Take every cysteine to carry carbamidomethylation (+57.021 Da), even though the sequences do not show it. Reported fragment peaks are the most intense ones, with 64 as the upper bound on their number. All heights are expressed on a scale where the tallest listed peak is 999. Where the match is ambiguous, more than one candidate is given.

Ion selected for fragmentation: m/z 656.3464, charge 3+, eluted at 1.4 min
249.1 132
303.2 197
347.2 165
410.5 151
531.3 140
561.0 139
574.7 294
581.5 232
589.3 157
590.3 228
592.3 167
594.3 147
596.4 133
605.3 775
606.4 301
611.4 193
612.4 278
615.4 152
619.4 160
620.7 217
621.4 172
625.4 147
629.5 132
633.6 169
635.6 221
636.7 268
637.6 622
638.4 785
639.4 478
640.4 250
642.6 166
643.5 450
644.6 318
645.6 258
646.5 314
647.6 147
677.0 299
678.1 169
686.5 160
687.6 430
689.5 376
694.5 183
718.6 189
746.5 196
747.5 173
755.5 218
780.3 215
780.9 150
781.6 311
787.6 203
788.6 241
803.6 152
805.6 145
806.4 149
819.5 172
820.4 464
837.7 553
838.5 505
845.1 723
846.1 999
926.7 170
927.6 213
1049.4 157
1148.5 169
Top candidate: LYDW(ox)VLDNITIPVHPR, 0.70; alternatively something unlisted, 0.30
Neutral mass: 1966.017 Da
Peak identities:
249.1 132 a2
303.2 197 y5++
347.2 165 unassigned
410.5 151 y7++
531.3 140 unassigned
561.0 139 unassigned
574.7 294 b9++
581.5 232 y10++
589.3 157 unassigned
590.3 228 unassigned
592.3 167 unassigned
594.3 147 b4
596.4 133 unassigned
605.3 775 y5
606.4 301 y5 isotope
611.4 193 unassigned
612.4 278 unassigned
615.4 152 unassigned
619.4 160 unassigned
620.7 217 unassigned
621.4 172 unassigned
625.4 147 b10++
629.5 132 unassigned
633.6 169 unassigned
635.6 221 unassigned
636.7 268 unassigned
637.6 622 y11++
638.4 785 unassigned
639.4 478 unassigned
640.4 250 unassigned
642.6 166 unassigned
643.5 450 unassigned
644.6 318 unassigned
645.6 258 unassigned
646.5 314 unassigned
647.6 147 unassigned
677.0 299 unassigned
678.1 169 unassigned
686.5 160 unassigned
687.6 430 y12++
689.5 376 unassigned
694.5 183 unassigned
718.6 189 y6
746.5 196 unassigned
747.5 173 unassigned
755.5 218 unassigned
780.3 215 unassigned
780.9 150 unassigned
781.6 311 unassigned
787.6 203 unassigned
788.6 241 y13++
803.6 152 unassigned
805.6 145 unassigned
806.4 149 b6
819.5 172 y7
820.4 464 unassigned
837.7 553 unassigned
838.5 505 unassigned
845.1 723 unassigned
846.1 999 y14++
926.7 170 unassigned
927.6 213 y15++
1049.4 157 unassigned
1148.5 169 b9

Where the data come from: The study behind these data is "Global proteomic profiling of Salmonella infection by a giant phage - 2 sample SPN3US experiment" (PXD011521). The proteins had been digested by trypsin. What were the spectra measured on? LTQ Orbitrap Velos. Fragments were measured at unit resolution, so match them within 0.5 m/z.